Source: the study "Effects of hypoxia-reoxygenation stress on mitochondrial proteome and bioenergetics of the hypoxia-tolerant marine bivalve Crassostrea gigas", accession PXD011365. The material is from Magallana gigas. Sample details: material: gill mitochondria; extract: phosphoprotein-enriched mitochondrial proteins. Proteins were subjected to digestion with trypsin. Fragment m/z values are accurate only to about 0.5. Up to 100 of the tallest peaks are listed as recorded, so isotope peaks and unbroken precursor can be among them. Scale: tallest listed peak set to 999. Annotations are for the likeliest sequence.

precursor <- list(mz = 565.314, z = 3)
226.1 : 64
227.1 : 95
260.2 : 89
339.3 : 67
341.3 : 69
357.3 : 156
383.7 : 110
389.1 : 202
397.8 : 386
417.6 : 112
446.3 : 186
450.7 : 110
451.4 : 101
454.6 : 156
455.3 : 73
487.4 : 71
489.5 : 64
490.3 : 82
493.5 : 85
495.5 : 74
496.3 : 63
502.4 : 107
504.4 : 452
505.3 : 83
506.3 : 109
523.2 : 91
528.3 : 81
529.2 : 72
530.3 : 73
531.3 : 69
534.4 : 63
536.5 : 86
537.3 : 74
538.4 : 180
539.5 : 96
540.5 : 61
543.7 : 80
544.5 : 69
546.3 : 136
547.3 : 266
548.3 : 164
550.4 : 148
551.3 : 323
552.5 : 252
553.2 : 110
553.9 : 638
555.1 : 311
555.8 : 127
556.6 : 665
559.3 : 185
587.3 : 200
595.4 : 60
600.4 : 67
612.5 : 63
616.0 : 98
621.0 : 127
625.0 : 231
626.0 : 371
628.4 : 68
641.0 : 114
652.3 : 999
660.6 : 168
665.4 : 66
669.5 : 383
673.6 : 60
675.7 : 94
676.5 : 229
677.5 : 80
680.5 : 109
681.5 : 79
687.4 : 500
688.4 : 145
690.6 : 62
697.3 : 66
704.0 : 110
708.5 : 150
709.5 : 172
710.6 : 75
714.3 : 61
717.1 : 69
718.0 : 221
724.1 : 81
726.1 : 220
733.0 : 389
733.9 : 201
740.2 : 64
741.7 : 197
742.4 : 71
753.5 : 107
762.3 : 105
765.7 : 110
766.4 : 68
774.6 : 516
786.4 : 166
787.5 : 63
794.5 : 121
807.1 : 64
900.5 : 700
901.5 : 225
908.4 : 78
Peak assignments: 260.2 = y2+ +LK, 446.3 = y3+ +W, 559.3 = y4+ +L, 687.4 = y5+ +Q, 786.4 = y6+ +V, 900.5 = y7+ +N, 450.7 = y7++, 621.0 = y10++ +NPE, 669.5 = y11++ +P, 726.1 = y12++ +L, 357.3 = b3+ +DKL, 665.4 = b6+ +PNP, 794.5 = b7+ +E, 397.8 = b7++, 908.4 = b8+ +N, 504.4 = b9++ +V, 625.0 = b11++ +QL, 718.0 = b12++ +W, 774.6 = b13++ +L, 226.1 = b2-H2O+, 227.1 = b2-NH3+, 339.3 = b3-H2O+, 550.4 = b5-H2O+, 551.3 = b5-NH3+, 688.4 = y5+ isotope, 787.5 = y6+ isotope, 901.5 = y7+ isotope
Proposed sequence: DKLPNPENVQLWLK [99%]
Modifications: none; Formula: C78H124N20O22; Share of listed intensity explained: 37%; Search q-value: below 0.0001